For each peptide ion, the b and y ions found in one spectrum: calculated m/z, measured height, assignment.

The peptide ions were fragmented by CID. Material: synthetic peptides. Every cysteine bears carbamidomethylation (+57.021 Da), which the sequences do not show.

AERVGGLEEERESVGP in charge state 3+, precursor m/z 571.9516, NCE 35
```text
(173.092,43) "y2"
(201.087,3) "b2"
(257.143,2) "b5 2+"
(272.160,11) "y3"
(322.672,1) "y6 2+"
(342.195,8) "b7 2+"
(357.188,3) "b3"
(359.193,3) "y4"
(387.193,2) "y7 2+"
(406.717,10) "b8 2+"
(451.714,11) "y8 2+"
(456.257,5) "b4"
(471.238,14) "b9 2+"
(488.235,7) "y5"
(513.278,5) "b5"
(516.236,9) "y9 2+"
(535.759,17) "b10 2+"
(601.288,1) "y11 2+"
(613.810,20) "b11 2+"
(629.799,1) "y12 2+"
(644.336,11) "y6"
(678.331,22) "b12 2+"
(679.333,5) "y13 2+"
(683.383,7) "b7"
(721.847,90) "b13 2+"
(757.384,14) "y14 2+"
(771.381,999) "b14 2+"
(773.379,21) "y7"
(799.892,207) "b15 2+"
(812.426,8) "b8"
(902.421,6) "y8"
(941.469,2) "b9"
(1031.464,1) "y9"
(1070.511,1) "b10"
```

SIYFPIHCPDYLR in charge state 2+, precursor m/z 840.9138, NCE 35
```text
(288.203,27) "y2"
(364.187,159) "b3"
(412.192,10) "y6 2+"
(451.266,224) "y3"
(480.721,163) "y7 2+"
(511.255,38) "b4"
(537.263,19) "y8 2+"
(558.271,5) "b9 2+"
(566.293,16) "y4"
(585.790,292) "y9 2+"
(608.308,26) "b5"
(659.324,532) "y10 2+"
(663.346,271) "y5"
(697.316,4) "b11 2+"
(721.392,33) "b6"
(740.856,419) "y11 2+"
(797.398,59) "y12 2+"
(823.377,968) "y6"
(858.451,80) "b7"
(960.436,348) "y7"
(1018.482,111) "b8"
(1073.520,77) "y8"
(1115.534,1) "b9"
(1170.572,999) "y9"
(1230.561,149) "b10"
(1317.641,82) "y10"
(1393.625,11) "b11"
(1480.704,21) "y11"
(1506.709,28) "b12"
```

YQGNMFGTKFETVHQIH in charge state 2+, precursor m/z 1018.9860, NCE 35
```text
(292.129,6) "b2"
(349.151,3) "b3"
(397.219,46) "y3"
(463.194,11) "b4"
(514.237,2) "b9 2+"
(534.278,103) "y4"
(594.234,14) "b5"
(620.328,8) "y10 2+"
(633.347,32) "y5"
(652.292,7) "b11 2+"
(722.373,2) "y12 2+"
(734.394,84) "y6"
(741.302,61) "b6"
(752.350,18) "b13 2+"
(787.893,15) "y13 2+"
(798.324,62) "b7"
(820.880,125) "b14 2+"
(844.914,77) "y14 2+"
(863.437,78) "y7"
(873.425,196) "y15 2+"
(884.909,534) "b15 2+"
(899.372,29) "b8"
(937.454,80) "y16 2+"
(941.451,999) "b16 2+"
(1010.505,301) "y8"
(1027.467,20) "b9"
(1138.600,73) "y9"
(1174.535,51) "b10"
(1239.648,356) "y10"
(1296.670,144) "y11"
(1303.578,104) "b11"
(1404.625,29) "b12"
(1443.738,92) "y12"
(1503.694,163) "b13"
(1574.778,40) "y13"
(1640.753,85) "b14"
(1688.821,7) "y14"
(1745.843,28) "y15"
(1768.811,86) "b15"
(1881.895,59) "b16"
```

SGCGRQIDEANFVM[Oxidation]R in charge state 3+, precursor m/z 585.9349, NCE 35
```text
(175.119,41) "y1"
(211.115,5) "y3 2+"
(284.649,37) "y4 2+"
(305.091,50) "b3"
(322.154,213) "y2"
(323.640,50) "b6 2+"
(341.671,99) "y5 2+"
(377.189,57) "y6 2+"
(380.182,152) "b7 2+"
(421.223,809) "y3"
(437.695,485) "b8 2+"
(441.711,36) "y7 2+"
(499.224,41) "y8 2+"
(502.217,430) "b9 2+"
(518.214,39) "b5"
(537.735,999) "b10 2+"
(555.766,40) "y9 2+"
(568.291,706) "y4"
(594.757,129) "b11 2+"
(619.795,23) "y10 2+"
(646.273,117) "b6"
(668.291,726) "b12 2+"
(682.334,947) "y5"
(697.846,23) "y11 2+"
(717.825,329) "b13 2+"
(726.357,316) "y12 2+"
(753.371,285) "y6"
(759.357,197) "b7"
(791.343,223) "b14 2+"
(806.372,150) "y13 2+"
(834.883,28) "y14 2+"
(874.384,129) "b8"
(882.414,150) "y7"
(997.441,143) "y8"
(1003.426,83) "b9"
(1074.463,54) "b10"
(1110.525,7) "y9"
(1188.506,18) "b11"
(1335.575,1) "b12"
```

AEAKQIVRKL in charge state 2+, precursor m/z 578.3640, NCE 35
```text
(201.087,49) "b2"
(260.197,40) "y2"
(272.124,26) "b3"
(321.184,2) "b6 2+"
(370.719,5) "b7 2+"
(378.758,18) "y6 2+"
(400.219,30) "b4"
(416.298,147) "y3"
(442.806,131) "y7 2+"
(448.769,53) "b8 2+"
(478.324,999) "y8 2+"
(512.817,603) "b9 2+"
(515.366,167) "y4"
(528.278,100) "b5"
(542.846,31) "y9 2+"
(628.450,257) "y5"
(641.362,54) "b6"
(740.430,76) "b7"
(756.509,479) "y6"
(884.604,42) "y7"
(896.531,67) "b8"
(955.641,43) "y8"
(1024.626,1) "b9"
(1084.684,1) "y9"
```

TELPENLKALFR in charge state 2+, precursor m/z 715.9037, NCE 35
```text
(231.098,87) "b2"
(322.187,34) "y2"
(344.182,41) "b3"
(374.247,2) "y6 2+"
(431.269,28) "y7 2+"
(435.271,43) "y3"
(441.234,6) "b4"
(463.253,1) "b8 2+"
(495.790,28) "y8 2+"
(498.772,1) "b9 2+"
(506.309,139) "y4"
(544.317,999) "y9 2+"
(555.314,2) "b10 2+"
(570.277,10) "b5"
(600.859,763) "y10 2+"
(628.848,2) "b11 2+"
(634.404,114) "y5"
(665.380,27) "y11 2+"
(684.320,29) "b6"
(747.488,46) "y6"
(797.404,38) "b7"
(861.531,96) "y7"
(925.499,9) "b8"
(990.573,43) "y8"
(996.536,22) "b9"
(1087.626,471) "y9"
(1109.620,17) "b10"
(1200.710,37) "y10"
(1256.688,23) "b11"
(1329.753,1) "y11"
```

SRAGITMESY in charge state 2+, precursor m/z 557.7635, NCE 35
```text
(182.081,399) "y1"
(243.145,6) "b5 2+"
(244.140,64) "b2"
(269.113,573) "y2"
(315.178,33) "b3"
(359.189,37) "b7 2+"
(372.199,20) "b4"
(398.156,113) "y3"
(423.711,62) "b8 2+"
(467.227,728) "b9 2+"
(485.283,572) "b5"
(514.247,9) "y9 2+"
(529.196,232) "y4"
(586.331,256) "b6"
(630.244,358) "y5"
(717.371,390) "b7"
(743.328,12) "y6"
(800.349,19) "y7"
(846.414,999) "b8"
(871.387,94) "y8"
(933.446,799) "b9"
```